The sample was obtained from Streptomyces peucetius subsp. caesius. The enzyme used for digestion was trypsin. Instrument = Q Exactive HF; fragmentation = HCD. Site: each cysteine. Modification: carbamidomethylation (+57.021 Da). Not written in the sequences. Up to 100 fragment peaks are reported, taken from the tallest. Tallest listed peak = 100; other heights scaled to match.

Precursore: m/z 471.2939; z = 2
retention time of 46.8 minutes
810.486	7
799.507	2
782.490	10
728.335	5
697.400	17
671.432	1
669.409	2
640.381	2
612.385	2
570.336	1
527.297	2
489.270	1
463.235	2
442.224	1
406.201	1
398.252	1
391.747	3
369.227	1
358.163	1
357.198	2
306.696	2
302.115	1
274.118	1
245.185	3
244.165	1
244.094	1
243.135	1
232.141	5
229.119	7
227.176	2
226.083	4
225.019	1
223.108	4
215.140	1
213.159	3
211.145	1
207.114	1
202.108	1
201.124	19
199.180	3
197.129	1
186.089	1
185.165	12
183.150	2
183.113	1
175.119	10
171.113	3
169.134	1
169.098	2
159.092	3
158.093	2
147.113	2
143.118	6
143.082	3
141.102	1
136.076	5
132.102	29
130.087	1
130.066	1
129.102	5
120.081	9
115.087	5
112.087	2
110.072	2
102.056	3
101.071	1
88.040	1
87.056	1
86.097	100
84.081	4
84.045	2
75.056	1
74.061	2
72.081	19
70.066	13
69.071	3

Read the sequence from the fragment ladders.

Precursor: m/z 471.2939; charge: 2+; neutral mass: 940.573 Da.

y ions in order from the C-terminus, measured from water plus a proton (19.018):
y1 132.102: +113.084 = L/I
y2 245.185: +113.083 = L/I
y? 799.507: +554.322 = a stretch that the mass alone does not identify
From the final y ion to the full peptide (MH+): 142.07 = a mass that would fit A + A

b ladder as read from the N-terminus, with a proton (1.007) as the base:
b2 143.082: +142.075 = a mass that would fit A + A
b4 398.252: +255.170 = a gap consistent with R + V
b5 527.297: +129.045 = E
b6 640.381: +113.084 = L/I
b7 697.400: +57.019 = G
b8 810.486: +113.086 = L/I
Delta mass, final b ion to full peptide (MH+ minus water): 113.08 = L/I

Putting the steps together: (142.075 Da)(255.170 Da)ELGLL. This is not a full sequence. Read L as L or I.

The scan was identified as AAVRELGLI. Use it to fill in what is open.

The gap of 142.075 is AA, calculated 142.074.
The gap of 255.170 is VR, calculated 255.170.
Its calculated mass is 940.571 Da, and the precursor gives 940.573.

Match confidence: secure
Fragment assignments:
132.102	y1
245.185	y2
799.507	y7
143.082	b2
398.252	b4
527.297	b5
640.381	b6
697.400	b7
810.486	b8
227.176	y2-18
391.747	y7-17(2+)
115.087	a2
612.385	a6
669.409	a7
782.490	a8
143.118	internal AV-28
171.113	internal AV
215.140	internal EL-28
243.135	internal EL
72.081	imm. V
84.045	imm. E-18
86.097	imm. L/I
102.056	imm. E
112.087	imm. R-17